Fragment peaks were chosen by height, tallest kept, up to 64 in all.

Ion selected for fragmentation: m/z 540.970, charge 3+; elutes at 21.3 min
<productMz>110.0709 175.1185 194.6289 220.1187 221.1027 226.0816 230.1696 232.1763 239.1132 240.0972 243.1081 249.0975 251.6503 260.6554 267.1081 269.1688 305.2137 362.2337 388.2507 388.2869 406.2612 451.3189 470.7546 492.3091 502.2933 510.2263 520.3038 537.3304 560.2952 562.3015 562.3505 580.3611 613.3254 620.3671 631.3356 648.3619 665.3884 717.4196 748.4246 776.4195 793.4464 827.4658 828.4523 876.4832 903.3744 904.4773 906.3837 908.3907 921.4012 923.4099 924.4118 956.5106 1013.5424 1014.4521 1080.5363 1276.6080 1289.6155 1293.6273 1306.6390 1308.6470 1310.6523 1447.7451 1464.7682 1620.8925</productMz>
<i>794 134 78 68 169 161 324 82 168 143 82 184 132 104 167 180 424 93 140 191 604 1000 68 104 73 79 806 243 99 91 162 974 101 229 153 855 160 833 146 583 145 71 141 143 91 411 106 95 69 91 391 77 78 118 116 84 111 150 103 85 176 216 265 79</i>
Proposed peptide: (+304.21)-TNQQQHEK(+304.21) (prob. 99%)
Mods: a TMTpro tag on the N-terminus and a TMTpro tag on K8 | Molecular formula: C56[13C]14H115N17[15N]4O22 | Monoisotopic mass: 1619.8877 Da | Explained intensity: 63% | Backbone bonds with an ion: 7 of 7 | Taxon: Mus musculus | Precursor neutral mass: 1619.888 Da | Order not fixed by the main ion series: none
Annotated peaks:
  451.3189 y1
  580.3611 y2
  648.3619 b3
  717.4196 y3
  520.3038 b2
  110.0709 immonium H
  406.2612 b1
  776.4195 b4
  305.2137 whole tag
  904.4773 b5
  620.3671 a3
  249.0975 int. HE-H2O
  239.1132 int. HE-CO
  267.1081 int. HE
  562.3505 y2-H2O
  631.3356 b3-NH3
  748.4246 a4
  876.4832 a5
  828.4523 y4-NH3
  492.3091 a2
  243.1081 int. NQ
  1620.8925 precursor
  956.5106 y5-NH3
  502.2933 b2-H2O
  827.4658 y4-H2O

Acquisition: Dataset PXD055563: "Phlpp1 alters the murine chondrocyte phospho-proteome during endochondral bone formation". The sample was prepared from Mus musculus. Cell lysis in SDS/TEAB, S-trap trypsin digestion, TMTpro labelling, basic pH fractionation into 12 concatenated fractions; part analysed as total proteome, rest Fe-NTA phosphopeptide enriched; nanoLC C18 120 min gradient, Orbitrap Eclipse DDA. Experimental condition: material: chondrocytes; extract: total protein (unenriched); fraction: 11. enzyme=trypsin.